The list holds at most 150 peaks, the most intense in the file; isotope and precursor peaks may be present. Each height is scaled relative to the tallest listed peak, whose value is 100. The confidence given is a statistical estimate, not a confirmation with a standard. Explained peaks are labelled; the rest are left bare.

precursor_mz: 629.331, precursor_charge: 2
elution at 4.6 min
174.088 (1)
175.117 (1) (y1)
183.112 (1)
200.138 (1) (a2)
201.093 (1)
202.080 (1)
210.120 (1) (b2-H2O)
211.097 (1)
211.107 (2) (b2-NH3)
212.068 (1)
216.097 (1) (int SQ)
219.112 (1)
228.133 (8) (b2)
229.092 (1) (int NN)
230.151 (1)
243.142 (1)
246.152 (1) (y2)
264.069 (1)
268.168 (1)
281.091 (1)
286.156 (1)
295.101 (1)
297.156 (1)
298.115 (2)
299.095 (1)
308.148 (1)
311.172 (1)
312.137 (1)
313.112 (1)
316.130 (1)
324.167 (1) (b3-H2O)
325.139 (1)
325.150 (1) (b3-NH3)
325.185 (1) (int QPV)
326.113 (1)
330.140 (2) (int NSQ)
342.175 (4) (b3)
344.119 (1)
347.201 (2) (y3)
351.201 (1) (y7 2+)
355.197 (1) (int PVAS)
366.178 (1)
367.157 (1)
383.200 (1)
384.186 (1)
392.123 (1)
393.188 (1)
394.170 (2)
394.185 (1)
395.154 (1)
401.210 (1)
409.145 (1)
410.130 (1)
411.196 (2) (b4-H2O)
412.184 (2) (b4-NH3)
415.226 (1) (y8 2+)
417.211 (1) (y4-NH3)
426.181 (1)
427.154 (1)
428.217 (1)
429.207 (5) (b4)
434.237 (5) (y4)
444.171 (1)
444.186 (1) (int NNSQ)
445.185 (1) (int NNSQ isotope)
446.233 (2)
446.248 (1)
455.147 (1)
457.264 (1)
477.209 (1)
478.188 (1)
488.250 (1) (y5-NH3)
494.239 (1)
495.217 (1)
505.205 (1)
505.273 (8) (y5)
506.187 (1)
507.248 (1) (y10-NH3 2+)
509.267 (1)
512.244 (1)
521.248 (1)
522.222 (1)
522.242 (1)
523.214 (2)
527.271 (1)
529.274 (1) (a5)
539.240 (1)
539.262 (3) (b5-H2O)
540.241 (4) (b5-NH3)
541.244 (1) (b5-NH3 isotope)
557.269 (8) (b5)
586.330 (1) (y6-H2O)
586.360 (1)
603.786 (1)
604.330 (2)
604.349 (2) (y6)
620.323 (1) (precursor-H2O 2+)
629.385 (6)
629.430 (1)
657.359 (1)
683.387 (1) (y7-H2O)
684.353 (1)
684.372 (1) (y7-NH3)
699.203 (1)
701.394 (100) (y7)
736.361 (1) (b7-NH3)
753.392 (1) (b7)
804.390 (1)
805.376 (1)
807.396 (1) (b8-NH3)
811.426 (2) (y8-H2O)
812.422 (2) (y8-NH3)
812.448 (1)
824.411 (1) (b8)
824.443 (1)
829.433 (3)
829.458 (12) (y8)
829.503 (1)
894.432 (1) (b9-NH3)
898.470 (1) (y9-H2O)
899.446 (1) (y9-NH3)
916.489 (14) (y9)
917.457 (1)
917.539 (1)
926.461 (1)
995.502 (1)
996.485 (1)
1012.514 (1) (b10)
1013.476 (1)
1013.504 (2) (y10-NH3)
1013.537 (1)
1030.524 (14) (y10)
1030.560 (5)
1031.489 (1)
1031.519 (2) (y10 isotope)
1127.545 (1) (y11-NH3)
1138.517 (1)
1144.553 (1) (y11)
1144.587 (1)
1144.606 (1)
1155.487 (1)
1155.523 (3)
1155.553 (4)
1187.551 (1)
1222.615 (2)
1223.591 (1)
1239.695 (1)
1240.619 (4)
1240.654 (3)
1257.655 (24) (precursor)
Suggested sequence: LNNSQPVASTAR (confidence 0.99)
PTMs: none
Calculated mass: 1256.6473 Da
Source protein: Negative regulator of flagellin synthesis (flgM, A0AAW4DSH7)
Protein positions: 8-19
Taxon: Pseudomonas syringae
Order not fixed by the main ion series: none

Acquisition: The sample derives from Pseudomonas syringae. The proteins underwent trypsin digestion. Data were collected on TripleTOF 5600.